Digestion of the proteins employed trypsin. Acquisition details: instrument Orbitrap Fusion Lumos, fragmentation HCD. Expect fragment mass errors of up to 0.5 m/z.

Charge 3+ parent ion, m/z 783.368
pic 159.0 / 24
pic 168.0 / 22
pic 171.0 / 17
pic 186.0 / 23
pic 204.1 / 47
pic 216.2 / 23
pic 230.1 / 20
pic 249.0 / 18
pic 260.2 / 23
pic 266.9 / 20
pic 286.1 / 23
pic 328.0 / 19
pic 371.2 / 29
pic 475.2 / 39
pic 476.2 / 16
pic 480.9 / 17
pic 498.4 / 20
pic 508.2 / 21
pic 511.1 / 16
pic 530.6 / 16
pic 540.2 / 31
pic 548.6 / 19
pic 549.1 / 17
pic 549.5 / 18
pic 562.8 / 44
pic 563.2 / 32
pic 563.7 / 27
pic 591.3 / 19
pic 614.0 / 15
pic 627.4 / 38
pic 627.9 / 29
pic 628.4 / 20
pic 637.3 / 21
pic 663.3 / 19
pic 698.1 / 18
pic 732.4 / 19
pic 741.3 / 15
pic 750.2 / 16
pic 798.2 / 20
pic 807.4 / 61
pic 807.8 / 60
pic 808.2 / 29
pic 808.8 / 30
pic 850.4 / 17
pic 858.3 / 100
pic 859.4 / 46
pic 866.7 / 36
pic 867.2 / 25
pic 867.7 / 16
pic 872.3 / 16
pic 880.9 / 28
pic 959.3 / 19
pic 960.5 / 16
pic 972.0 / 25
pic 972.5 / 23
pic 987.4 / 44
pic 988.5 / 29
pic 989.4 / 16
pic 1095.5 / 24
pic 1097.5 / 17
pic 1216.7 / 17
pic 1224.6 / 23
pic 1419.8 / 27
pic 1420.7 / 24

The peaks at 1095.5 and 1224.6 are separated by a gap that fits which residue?
The gap comes to 129.1. The residue that fits is glutamate (E), residue mass 129.0.

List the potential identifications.
GRNQTWDEHEASSDFISQLK 0.99

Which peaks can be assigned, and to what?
[(260.2, "y2"), (475.2, "y4"), (850.4, "y7"), (1095.5, "y10"), (548.6, "y10++"), (1224.6, "y11"), (328.0, "b3"), (858.3, "b7"), (987.4, "b8"), (562.8, "b9++"), (627.4, "b10++"), (663.3, "b11++"), (750.2, "b13++"), (807.4, "b14++"), (880.9, "b15++"), (371.2, "y3-NH3"), (798.2, "b14-H2O++"), (972.0, "b17-H2O++"), (186.0, "a2"), (159.0, "immonium W"), (476.2, "y4 M+1"), (859.4, "b7 M+1"), (988.5, "b8 M+1")]

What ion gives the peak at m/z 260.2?
Identity of m/z 260.2: y2 - the last 2 residues (LK), charge 1+.

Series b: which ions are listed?
b3, b7, b8, b9, b10, b11, b13, b14 and b15.

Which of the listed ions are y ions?
y2, y4, y7, y10 and y11.